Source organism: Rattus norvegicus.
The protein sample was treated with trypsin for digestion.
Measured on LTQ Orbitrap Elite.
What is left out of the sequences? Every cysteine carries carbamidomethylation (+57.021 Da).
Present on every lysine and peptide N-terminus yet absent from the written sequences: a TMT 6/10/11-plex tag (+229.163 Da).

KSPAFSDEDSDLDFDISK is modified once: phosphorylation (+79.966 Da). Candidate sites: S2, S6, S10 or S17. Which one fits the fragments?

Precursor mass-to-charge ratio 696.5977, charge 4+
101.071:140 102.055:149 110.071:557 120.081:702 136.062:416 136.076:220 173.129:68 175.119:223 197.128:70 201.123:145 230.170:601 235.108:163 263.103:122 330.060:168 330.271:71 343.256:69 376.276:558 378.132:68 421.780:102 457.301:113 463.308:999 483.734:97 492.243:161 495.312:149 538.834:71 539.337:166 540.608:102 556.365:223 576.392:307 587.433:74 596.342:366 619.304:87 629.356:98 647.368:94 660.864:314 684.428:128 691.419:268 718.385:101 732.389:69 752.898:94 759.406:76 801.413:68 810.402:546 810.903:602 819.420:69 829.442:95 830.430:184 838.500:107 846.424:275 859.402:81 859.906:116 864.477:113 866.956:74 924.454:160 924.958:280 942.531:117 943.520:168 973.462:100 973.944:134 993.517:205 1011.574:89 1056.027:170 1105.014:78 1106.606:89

S10 accounts for b7++ at 596.342, b8++ at 660.864 and b9++ at 718.385, which S6 cannot do. y2 at 463.308, y3 at 576.392 and y4 at 691.419 will fit S10 but will not fit S17. Ion(s) b5++ at 495.312, b7++ at 596.342 and b8++ at 660.864: match for S10, no match for S2. The modification is placed on S10, which gives KSPAFSDEDS[Phospho]DLDFDISK.

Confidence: 99%
Matched peaks: {"376.28": "y1", "463.31": "y2", "576.39": "y3", "691.42": "y4", "838.50": "y5", "587.43": "b1", "421.78": "b4++", "495.31": "b5++", "538.83": "b6++", "596.34": "b7++", "660.86": "b8++", "718.39": "b9++", "859.40": "b11++", "973.46": "b13++", "752.90": "b10-H3PO4++", "810.40": "b11-H3PO4++", "866.96": "b12-H3PO4++", "924.45": "b13-H3PO4++", "173.13": "internal IS-CO", "201.12": "internal IS", "235.11": "internal FS", "263.10": "internal DF", "378.13": "internal DFD", "102.06": "immonium E", "120.08": "immonium F", "230.17": "intact tag", "810.90": "b11-H3PO4++ 13C", "859.91": "b11++ 13C", "924.96": "b13-H3PO4++ 13C"}